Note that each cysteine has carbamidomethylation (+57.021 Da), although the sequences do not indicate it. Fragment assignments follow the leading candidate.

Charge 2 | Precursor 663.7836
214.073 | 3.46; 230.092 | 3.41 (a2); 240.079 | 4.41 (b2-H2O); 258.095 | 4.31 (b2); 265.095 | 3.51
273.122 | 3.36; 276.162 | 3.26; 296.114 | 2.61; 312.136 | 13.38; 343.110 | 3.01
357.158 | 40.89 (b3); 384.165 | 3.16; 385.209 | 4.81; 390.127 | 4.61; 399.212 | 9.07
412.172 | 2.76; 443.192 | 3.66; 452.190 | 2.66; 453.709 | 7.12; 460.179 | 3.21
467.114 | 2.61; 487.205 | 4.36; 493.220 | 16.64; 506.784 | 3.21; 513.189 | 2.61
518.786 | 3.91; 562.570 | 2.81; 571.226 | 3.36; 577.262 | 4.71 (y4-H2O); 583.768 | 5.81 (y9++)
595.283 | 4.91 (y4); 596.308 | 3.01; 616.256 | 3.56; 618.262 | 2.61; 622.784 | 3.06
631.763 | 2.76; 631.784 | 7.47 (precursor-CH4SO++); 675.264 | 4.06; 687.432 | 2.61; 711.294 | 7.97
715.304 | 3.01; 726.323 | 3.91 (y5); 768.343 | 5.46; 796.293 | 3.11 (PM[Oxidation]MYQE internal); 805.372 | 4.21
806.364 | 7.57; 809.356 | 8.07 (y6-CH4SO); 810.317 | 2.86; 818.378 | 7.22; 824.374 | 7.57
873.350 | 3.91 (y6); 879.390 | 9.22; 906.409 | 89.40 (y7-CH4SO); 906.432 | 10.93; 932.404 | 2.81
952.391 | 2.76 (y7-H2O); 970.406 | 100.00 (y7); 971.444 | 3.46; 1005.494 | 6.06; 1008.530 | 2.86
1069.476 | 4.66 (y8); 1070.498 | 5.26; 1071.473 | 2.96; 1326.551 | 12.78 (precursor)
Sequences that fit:
1. CPVPM[Oxidation]MYQER: 85%
2. CPVPMM[Oxidation]YQER: 15%
Positional isomers that this scan does not fully resolve.
Formula: C55H87N15O17S3; Calculated mass: 1325.5567 Da; Error: -3.0 ppm; Bond coverage: 6 of 9; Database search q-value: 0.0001; Stretches of unproven order: Y7-R10

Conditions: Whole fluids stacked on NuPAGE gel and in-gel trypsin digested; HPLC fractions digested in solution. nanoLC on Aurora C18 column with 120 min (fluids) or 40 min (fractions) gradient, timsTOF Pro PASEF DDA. The enzyme used for digestion was trypsin. These spectra were measured on timsTOF Pro.